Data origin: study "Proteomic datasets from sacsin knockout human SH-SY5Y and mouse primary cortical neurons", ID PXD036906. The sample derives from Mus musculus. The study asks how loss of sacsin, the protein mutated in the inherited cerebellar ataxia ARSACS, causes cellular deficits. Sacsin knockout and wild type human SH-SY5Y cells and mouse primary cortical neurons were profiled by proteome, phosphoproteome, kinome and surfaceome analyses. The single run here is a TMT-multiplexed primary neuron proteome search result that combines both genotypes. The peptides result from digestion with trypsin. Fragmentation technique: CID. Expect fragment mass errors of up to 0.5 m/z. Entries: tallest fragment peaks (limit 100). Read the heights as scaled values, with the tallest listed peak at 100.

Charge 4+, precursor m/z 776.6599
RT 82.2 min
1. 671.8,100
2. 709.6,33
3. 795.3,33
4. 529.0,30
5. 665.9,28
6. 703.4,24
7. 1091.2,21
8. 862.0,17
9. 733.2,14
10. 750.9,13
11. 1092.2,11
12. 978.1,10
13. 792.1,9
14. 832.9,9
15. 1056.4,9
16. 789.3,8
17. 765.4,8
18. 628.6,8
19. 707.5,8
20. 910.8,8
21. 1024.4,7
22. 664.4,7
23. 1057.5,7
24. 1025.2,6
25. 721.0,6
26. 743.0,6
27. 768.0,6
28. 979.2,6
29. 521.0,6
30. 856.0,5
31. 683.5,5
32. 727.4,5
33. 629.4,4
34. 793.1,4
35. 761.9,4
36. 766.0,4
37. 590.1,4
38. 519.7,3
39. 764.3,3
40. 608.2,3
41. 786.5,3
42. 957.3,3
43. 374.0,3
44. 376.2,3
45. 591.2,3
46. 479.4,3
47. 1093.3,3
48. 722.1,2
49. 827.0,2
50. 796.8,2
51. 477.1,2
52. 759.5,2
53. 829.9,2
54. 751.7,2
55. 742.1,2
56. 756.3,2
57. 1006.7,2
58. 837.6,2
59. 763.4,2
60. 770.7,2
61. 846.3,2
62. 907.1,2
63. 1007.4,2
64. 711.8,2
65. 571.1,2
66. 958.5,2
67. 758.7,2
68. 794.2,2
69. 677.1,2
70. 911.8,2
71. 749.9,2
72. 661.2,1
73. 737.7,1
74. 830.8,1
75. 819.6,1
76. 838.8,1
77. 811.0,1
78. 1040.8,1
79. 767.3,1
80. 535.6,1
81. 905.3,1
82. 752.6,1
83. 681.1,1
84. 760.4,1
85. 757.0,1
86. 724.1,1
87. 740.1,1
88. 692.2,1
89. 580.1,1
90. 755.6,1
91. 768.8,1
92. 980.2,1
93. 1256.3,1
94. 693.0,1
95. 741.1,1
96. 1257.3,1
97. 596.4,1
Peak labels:
y2 +TK[TMT6plex]	477.1
y8	1056.4
y8 2+	529.0
y15 3+	671.8
y16 3+ +L	709.6
y17 3+ +A	733.2
y19 3+ +AD	795.3
y20 3+ +L	832.9
b3 +[Acetyl]-SDE	374.0
b4 +F	521.0
b6 +SL	721.0
b7 +A	792.1
b9 +DA	978.1
b10 +L	1091.2
b17 2+	1024.4
b6 iso1	722.1
b7 iso1	793.1
b9 iso1	979.2
y8 iso1	1057.5
b10 iso1	1092.2
Candidate: [Acetyl]-SDEFSLADALPEQSSAK[TMT6plex]PPAVTNTK[TMT6plex]
Est. probability: 0.99
Modifications: acetylation on the N-terminus, a TMT 6/10/11-plex tag on K17 and a TMT 6/10/11-plex tag on K25 | Error: -0.7 ppm | Bond coverage: 10 of 24 | Source protein: MAPK-interacting and spindle-stabilizing protein-like (Mapk1ip1l, Q8BH93) | Position in protein: 2-26 | Organism: Mus musculus | Precursor neutral mass: 3102.610 Da | Order not fixed by the main ion series: S1-E3, P11-K17, P18-N23, T24-K25